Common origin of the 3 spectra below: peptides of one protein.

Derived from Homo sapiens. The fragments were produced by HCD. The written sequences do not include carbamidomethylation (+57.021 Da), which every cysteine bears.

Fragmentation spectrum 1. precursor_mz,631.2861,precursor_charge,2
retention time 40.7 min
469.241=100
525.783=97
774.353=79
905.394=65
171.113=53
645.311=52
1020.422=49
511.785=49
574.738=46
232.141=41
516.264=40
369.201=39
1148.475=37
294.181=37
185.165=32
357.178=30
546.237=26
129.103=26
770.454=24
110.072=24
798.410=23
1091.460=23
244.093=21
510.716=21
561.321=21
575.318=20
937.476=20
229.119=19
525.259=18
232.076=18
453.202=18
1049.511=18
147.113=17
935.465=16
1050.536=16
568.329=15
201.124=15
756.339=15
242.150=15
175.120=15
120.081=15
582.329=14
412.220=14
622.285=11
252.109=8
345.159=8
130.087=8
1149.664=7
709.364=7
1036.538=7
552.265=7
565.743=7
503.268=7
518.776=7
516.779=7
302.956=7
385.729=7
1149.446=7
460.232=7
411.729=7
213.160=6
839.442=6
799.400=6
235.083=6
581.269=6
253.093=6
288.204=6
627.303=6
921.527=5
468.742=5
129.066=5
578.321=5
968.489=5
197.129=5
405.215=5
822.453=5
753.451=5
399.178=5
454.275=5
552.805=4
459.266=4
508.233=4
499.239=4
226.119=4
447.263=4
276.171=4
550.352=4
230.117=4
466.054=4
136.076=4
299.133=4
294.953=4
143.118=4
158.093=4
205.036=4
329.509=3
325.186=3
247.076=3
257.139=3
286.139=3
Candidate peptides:
#1 LGADMEEFHGR [0.99]
Peak identities: immonium H at 110.072, immonium F at 120.081, internal GA at 129.066, a2 at 143.118, y1-NH3 at 158.093, b2 at 171.113, y1 at 175.120, y2 at 232.141, b3 at 242.150, internal GAD at 244.093, internal DM at 247.076, b4 at 357.178, y3 at 369.201, y7++ at 453.202, y4-NH3 at 499.239, y8++ at 510.716, y4 at 516.264, y9++ at 546.237, y10-H2O++ at 565.743, y10++ at 574.738, prec-H2O++ at 622.285, y5-H2O at 627.303, y5 at 645.311, y6-H2O at 756.339, y6 at 774.353, y7 at 905.394, y8 at 1020.422, y9 at 1091.460, y10 at 1148.475

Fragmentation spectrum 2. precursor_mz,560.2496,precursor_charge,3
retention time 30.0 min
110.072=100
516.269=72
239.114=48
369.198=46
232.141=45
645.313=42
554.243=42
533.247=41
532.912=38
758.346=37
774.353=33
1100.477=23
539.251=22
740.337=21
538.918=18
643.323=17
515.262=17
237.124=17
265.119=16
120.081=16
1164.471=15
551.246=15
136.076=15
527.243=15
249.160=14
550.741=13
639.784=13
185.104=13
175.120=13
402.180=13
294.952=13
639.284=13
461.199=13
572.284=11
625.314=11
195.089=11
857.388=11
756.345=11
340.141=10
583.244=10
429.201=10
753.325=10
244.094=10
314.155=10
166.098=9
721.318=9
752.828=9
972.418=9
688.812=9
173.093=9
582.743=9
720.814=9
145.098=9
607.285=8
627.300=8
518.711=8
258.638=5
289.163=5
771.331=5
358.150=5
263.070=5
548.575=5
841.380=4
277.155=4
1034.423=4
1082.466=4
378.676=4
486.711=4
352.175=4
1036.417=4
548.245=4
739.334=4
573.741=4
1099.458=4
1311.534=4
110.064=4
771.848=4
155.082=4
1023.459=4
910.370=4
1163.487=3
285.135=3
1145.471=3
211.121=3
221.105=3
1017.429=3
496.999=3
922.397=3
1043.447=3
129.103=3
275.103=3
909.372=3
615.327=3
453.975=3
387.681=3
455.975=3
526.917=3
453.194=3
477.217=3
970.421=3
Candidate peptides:
#1 HTYLGADM(ox)EEFHGR [0.99]
Peak identities: immonium H at 110.072, immonium F at 120.081, immonium Y at 136.076, y1 at 175.120, y3++ at 185.104, internal HG at 195.089, a2 at 211.121, b2-H2O at 221.105, y2 at 232.141, internal TY-CO at 237.124, b2 at 239.114, internal GAD at 244.094, internal YL-CO at 249.160, y4++ at 258.638, internal DM(ox) at 263.070, internal TY at 265.119, internal YL at 277.155, internal FH at 285.135, y5-H2O++ at 314.155, y3-NH3 at 352.175, y3 at 369.198, y6-H2O++ at 378.676, y6++ at 387.681, b3 at 402.180, y7-CH4SO++ at 429.201, b8++ at 453.194, y7++ at 461.199, y8-CH4SO++ at 486.711, b4 at 515.262, y4 at 516.269, y8++ at 518.711, prec-CH4SO+++ at 538.918, prec-CH4SO+++ isotope at 539.251, y10-CH4SO++ at 550.741, y10-CH4SO++ isotope at 551.246, prec-H2O+++ at 554.243, b5 at 572.284, y10-H2O++ at 573.741, y10++ at 582.743, y10++ isotope at 583.244, y11-CH4SO++ at 607.285, a6 at 615.327, b6-H2O at 625.314, y5-H2O at 627.300, y11++ at 639.284, y11++ isotope at 639.784, b6 at 643.323, y5 at 645.313, y12-CH4SO++ at 688.812, y12++ at 720.814, y12++ isotope at 721.318, b7-H2O at 740.337, y6-H2O at 756.345, b7 at 758.346, y13++ at 771.331, y6 at 774.353, b8-CH4SO at 841.380, y7-CH4SO at 857.388, y8-CH4SO at 972.418, b9 at 1034.423, y8 at 1036.417, y10-CH4SO at 1100.477, b10-H2O at 1145.471, y10 at 1164.471

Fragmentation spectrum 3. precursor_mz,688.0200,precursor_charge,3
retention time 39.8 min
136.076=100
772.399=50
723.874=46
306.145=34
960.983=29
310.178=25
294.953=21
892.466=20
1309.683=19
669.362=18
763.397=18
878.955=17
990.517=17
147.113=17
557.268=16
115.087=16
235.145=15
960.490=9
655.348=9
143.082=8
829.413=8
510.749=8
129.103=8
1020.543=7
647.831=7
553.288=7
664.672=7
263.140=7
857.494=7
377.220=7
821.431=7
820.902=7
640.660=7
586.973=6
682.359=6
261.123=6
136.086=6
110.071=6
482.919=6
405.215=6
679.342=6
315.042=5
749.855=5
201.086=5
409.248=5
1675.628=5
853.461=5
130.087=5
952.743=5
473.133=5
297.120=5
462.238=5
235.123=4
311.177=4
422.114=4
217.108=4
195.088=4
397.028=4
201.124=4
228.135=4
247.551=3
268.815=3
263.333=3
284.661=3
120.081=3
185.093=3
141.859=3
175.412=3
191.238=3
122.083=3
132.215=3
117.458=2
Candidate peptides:
#1 AAYVNPHGYVHETLTVYK [0.99]
Peak identities: immonium H at 110.071, a2 at 115.087, y1-H2O at 129.103, y1-NH3 at 130.087, immonium Y at 136.076, b2 at 143.082, y1 at 147.113, internal HG at 195.088, internal TV at 201.124, internal YV-CO at 235.145, internal YV at 263.140, b3 at 306.145, y2 at 310.178, a4 at 377.220, b4 at 405.215, y3 at 409.248, y16+++ at 640.660, y11++ at 655.348, y12++ at 723.874, y13-H2O++ at 763.397, y13++ at 772.399, y14-NH3++ at 820.902, y14++ at 829.413, y7 at 853.461, y15++ at 878.955, y16++ at 960.490, y8 at 990.517, y11 at 1309.683

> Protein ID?
Protein cereblon (CRBN, Q96SW2).

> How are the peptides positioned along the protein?
HTYLGADMEEFHGR (57-70), LGADMEEFHGR (60-70), AAYVNPHGYVHETLTVYK (347-364).

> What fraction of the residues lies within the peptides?
That is 32 of 442 residues, so 7%.